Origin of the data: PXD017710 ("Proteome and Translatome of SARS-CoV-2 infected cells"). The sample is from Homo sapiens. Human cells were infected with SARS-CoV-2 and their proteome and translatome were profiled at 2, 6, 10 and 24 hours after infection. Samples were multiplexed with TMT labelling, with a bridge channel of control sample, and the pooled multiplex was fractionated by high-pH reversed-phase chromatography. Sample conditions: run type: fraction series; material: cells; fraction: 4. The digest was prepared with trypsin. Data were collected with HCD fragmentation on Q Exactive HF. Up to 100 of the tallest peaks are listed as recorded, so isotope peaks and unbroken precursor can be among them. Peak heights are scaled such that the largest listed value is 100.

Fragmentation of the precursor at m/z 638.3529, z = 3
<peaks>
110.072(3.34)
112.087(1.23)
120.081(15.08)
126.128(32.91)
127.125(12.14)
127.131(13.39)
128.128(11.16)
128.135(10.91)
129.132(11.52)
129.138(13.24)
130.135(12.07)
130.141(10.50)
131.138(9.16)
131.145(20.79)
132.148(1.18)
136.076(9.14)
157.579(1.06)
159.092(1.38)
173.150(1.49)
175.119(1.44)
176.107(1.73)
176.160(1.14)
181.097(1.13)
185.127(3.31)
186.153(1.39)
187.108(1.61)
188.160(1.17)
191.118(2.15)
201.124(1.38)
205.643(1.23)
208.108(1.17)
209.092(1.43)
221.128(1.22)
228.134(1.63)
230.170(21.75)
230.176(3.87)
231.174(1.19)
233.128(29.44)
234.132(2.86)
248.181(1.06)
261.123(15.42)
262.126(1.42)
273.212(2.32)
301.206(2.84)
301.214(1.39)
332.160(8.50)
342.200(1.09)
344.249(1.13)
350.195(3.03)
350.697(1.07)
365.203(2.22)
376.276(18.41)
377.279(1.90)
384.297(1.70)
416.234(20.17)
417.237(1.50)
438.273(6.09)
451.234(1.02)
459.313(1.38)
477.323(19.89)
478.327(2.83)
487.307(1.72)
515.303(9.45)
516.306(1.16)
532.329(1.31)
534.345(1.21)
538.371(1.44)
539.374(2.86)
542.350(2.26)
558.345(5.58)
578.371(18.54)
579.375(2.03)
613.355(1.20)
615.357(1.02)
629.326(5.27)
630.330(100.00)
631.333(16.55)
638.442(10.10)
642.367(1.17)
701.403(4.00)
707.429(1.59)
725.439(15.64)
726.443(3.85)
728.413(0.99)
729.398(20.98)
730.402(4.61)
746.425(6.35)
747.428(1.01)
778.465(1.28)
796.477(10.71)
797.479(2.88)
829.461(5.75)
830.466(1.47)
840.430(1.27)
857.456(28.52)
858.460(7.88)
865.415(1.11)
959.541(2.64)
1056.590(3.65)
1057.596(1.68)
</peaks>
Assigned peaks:
immonium F	120.081
reporter ion	126.128
reporter ion	127.125
reporter ion	127.131
reporter ion	128.128
reporter ion	128.135
reporter ion	129.132
reporter ion	129.138
reporter ion	130.135
reporter ion	130.141
reporter ion	131.138
reporter ion	131.145
reporter ion 13C	132.148
immonium Y	136.076
internal VQ	228.134
tag ion	230.170
tag ion 13C	231.174
internal PY-CO	233.128
internal PY-CO 13C	234.132
internal PY	261.123
internal PY 13C	262.126
a1	273.212
b1	301.206
internal PYA	332.160
y1	376.276
y1 13C	377.279
b2	416.234
b2 13C	417.237
y2-H2O	459.313
y2	477.323
y2 13C	478.327
a3	487.307
b3	515.303
b3 13C	516.306
y3	578.371
y3 13C	579.375
b4	630.330
b4 13C	631.333
y9++	642.367
a5	701.403
y4-H2O	707.429
y4	725.439
y4 13C	726.443
b5	729.398
b5 13C	730.402
y5-H2O	778.465
y5	796.477
y5 13C	797.479
a6	829.461
a6 13C	830.466
b6-NH3	840.430
b6	857.456
b6 13C	858.460
y6	959.541
y7	1056.590
y7 13C	1057.596
Shortlist: {"[+229.1629]-ADVDVQPYAFTTK[+229.1629]": "99%"}
Formula: C82[13C]8H139N17[15N]2O26; Precursor error: +1.1 ppm; Share of listed intensity explained: 86%; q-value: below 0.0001; From protein: GTP-binding protein 4 (GTPBP4, Q9BZE4); Residues: 191-203; Measured neutral mass: 1912.037 Da